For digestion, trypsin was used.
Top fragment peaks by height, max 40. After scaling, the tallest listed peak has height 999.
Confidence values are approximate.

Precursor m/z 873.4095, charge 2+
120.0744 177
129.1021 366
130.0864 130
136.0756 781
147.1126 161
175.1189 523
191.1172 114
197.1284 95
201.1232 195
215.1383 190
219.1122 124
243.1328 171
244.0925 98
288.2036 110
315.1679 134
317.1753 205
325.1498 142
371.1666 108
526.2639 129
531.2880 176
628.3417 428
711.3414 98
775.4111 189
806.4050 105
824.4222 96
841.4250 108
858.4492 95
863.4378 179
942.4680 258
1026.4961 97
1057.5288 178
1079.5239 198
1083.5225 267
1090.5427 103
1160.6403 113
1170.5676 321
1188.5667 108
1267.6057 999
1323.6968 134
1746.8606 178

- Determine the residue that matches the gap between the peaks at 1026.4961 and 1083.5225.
  A residue mass of 57.0215, that of glycine (G), matches the observed gap of 57.0264.

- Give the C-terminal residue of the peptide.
  R, that is, arginine.

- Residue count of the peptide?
  Its length is 15 residues.

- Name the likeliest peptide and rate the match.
  VDYTPSGYANFLQDR
Estimated confidence: secure, 99%

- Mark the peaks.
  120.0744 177 ?
129.1021 366 ?
130.0864 130 ?
136.0756 781 immonium Y
147.1126 161 ?
175.1189 523 y(1)
191.1172 114 ?
197.1284 95 ?
201.1232 195 ?
215.1383 190 ?
219.1122 124 ?
243.1328 171 ?
244.0925 98 ?
288.2036 110 ?
315.1679 134 ?
317.1753 205 ?
325.1498 142 ?
371.1666 108 ?
526.2639 129 ?
531.2880 176 y(4)
628.3417 428 ?
711.3414 98 ?
775.4111 189 ?
806.4050 105 ?
824.4222 96 ?
841.4250 108 ?
858.4492 95 ?
863.4378 179 y(7)
942.4680 258 ?
1026.4961 97 y(8)
1057.5288 178 ?
1079.5239 198 ?
1083.5225 267 y(9)
1090.5427 103 ?
1160.6403 113 ?
1170.5676 321 ?
1188.5667 108 ?
1267.6057 999 y(11)
1323.6968 134 ?
1746.8606 178 ?

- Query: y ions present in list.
  y1, y4, y7, y8, y9 and y11.

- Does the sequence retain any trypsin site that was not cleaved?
  No missed cleavages.

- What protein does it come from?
  Large ribosomal subunit protein uL11m (A0A5K4FB69), residues 170 to 184.

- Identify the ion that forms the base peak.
  m/z 1267.6057: y(11), the last 11 residues (PSGYANFLQDR), charge 1+.